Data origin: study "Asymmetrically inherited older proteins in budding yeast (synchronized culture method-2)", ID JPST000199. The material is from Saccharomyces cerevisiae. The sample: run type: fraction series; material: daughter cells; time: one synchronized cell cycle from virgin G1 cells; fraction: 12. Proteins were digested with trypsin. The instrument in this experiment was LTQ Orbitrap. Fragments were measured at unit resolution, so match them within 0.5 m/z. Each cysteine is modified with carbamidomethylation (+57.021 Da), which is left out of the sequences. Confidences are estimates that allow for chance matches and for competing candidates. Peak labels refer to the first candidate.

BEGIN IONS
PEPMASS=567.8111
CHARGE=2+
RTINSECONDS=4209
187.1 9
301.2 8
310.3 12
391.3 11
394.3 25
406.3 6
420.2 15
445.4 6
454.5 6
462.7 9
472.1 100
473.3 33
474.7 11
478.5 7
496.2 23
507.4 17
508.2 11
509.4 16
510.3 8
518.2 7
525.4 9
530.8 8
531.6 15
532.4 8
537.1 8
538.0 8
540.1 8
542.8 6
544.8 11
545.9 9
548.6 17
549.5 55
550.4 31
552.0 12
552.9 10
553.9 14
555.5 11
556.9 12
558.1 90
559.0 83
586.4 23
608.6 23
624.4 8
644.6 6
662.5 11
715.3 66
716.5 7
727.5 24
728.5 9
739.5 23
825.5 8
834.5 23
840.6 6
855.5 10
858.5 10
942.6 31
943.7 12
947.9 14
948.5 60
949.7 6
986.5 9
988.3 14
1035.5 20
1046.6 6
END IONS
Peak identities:
mz,ion
834.5,y6
948.5,y7
1035.5,y8
518.2,y8(2+)
187.1,b2
301.2,b3
525.4,b5-H2O
949.7,y7 iso1
Possible peptides:
1) VSNLEIYYK[Label:13C(6)] - 0.95
Elemental formula: C47[13C]6H81N11O16
Precursor error: +1.1 ppm
Share of listed intensity explained: 12%
Backbone bonds with an ion: 3 of 8
Taxon: Saccharomyces cerevisiae
Order not shown by the fragments: L4-K9